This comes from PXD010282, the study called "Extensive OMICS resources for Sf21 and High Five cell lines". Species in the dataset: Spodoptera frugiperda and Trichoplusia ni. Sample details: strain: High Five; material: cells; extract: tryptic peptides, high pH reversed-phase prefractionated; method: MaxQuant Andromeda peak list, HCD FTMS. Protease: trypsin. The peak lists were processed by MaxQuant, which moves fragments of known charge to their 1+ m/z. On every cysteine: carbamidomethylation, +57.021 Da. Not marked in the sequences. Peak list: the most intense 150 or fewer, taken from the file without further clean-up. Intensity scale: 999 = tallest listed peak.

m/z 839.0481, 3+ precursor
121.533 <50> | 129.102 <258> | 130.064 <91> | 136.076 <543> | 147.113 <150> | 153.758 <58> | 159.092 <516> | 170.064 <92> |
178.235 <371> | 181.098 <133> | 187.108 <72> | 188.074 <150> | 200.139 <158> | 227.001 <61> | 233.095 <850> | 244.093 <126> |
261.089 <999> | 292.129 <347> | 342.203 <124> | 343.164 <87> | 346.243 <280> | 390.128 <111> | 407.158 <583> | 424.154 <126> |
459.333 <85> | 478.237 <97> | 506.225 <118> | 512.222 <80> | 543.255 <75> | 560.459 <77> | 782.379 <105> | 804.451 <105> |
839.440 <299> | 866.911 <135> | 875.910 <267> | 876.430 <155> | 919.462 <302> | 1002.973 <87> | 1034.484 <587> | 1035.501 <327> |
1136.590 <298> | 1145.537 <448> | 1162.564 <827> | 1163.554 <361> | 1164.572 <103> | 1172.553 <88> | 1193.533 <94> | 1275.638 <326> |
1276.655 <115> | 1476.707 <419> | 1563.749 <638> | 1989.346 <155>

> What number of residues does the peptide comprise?
Length: 21 residues.

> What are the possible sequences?
MEYQDVWSSNIQDDSEEIAKK
Assignment confidence: high, 99%

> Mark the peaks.
m/z 147.113: y1
m/z 346.243: y3
m/z 459.333: y4
m/z 804.451: y7
m/z 919.462: y8
m/z 1034.484: y9
m/z 1162.564: y10
m/z 1275.638: y11
m/z 1476.707: y13
m/z 1563.749: y14
m/z 782.379: y14(2+)
m/z 261.089: b2
m/z 424.154: b3
m/z 129.102: y1-H2O
m/z 1145.537: y10-NH3
m/z 866.911: y15-NH3(2+)
m/z 233.095: a2
m/z 200.139: AK internal
m/z 244.093: QD internal
m/z 292.129: YQ internal
m/z 343.164: QDV internal
m/z 407.158: YQD internal
m/z 506.225: YQDV internal
m/z 136.076: immonium Y
m/z 159.092: immonium W

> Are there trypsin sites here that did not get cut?
missed=1; after K20.

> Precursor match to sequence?
Error in ppm: +0.2 (calculated m/z 839.0480).